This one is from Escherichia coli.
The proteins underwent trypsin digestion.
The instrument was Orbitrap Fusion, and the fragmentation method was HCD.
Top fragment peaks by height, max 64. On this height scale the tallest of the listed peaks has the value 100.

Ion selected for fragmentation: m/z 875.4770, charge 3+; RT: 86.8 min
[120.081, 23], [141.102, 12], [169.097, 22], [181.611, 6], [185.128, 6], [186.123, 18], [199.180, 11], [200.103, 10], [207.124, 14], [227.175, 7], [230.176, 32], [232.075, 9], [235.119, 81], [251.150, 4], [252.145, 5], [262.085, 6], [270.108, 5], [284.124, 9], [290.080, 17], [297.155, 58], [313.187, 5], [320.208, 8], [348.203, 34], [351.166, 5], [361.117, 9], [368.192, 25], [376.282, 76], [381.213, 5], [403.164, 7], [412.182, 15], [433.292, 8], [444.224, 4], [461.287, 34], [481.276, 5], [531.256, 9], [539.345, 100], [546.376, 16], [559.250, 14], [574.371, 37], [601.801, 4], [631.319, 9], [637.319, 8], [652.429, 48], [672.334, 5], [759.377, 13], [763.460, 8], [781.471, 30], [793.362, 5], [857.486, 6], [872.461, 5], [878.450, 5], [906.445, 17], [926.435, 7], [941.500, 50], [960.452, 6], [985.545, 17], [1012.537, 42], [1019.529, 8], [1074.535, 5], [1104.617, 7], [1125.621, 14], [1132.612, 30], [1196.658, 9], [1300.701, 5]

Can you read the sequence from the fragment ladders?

Converting the precursor at m/z 875.4770 (3+) to neutral mass gives 2623.409 Da.

The y-ion series, read from the C-terminus, with a start of 19.018 (water plus a proton):
y1 376.282: +357.264 = K(+229.16)
y2 539.345: +163.063 = Y
y3 652.429: +113.084 = L/I
y4 781.471: +129.042 = E
y5 941.500: +160.029 = C(+57.02)
y6 1012.537: +71.037 = A
y7 1125.621: +113.084 = L/I
y8 1196.658: +71.037 = A
End of the y ladder to MH+: 1427.76 = a gap (residues unknown)

b ions in order from the N-terminus, measured from a proton (1.007):
b2 227.175: +226.168 = perhaps L/I + L/I
b4 461.287: +234.112 = a gap that may be A + Y, or F + S, or H + P (this step gives no order)
b5 574.371: +113.084 = L/I
b ion 857.486: +283.115 = a gap that may be P + W (this step gives no order)
b ion 985.545: +128.059 = Q
b ion 1132.612: +147.067 = F
b ion 1300.701: +168.089 = a gap that may be A + P (this step gives no order)

From b 1300.701, y 1196.658 and the neutral mass: 128.06 = Q

These singly charged ions give only part of the sequence: <gap 226.168><gap 234.112>L<gap 283.115>QF<gap 168.089>QALAC(cam)ELYK(tmt). Leu and Ile weigh the same, so both are written L.

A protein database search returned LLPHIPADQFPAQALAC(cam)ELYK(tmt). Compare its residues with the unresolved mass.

- LL: calculated 226.168, observed 226.168
- PH: calculated 234.112, observed 234.112
- PAD: calculated 283.117, observed 283.115
- PA: calculated 168.090, observed 168.089
The peptide's calculated mass is 2623.404 Da.

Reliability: very high, 99%
Explained peaks:
539.345: y2
235.119: int(PH)
376.282: y1
297.155: int(PAQ)
941.500: y5
652.429: y3
1012.537: y6
574.371: b5
461.287: b4
348.203: int(LPH)
1132.612: b10
781.471: y4
368.192: int(PAQA)
120.081: imm F
169.097: int(PA)
290.080: int(C(cam)E)
985.545: b9
546.376: a5
412.182: int(PADQ)
1125.621: y7
559.250: int(PADQF)
207.124: int(PH-28)
141.102: int(PA-28)
199.180: a2
200.103: int(AQ)
1196.658: y8
631.319: int(PHIPAD)
361.117: int(AC(cam)E)
284.124: int(PAD)
232.075: int(AC(cam))
433.292: a4
763.460: y4-18
403.164: int(C(cam)EL)
227.175: b2
1104.617: a10
857.486: b8
262.085: int(C(cam)E-28)
185.128: int(AL)
481.276: int(PAQAL)
313.187: int(QAL)
1300.701: b12
444.224: int(QFPA)
251.150: int(HI)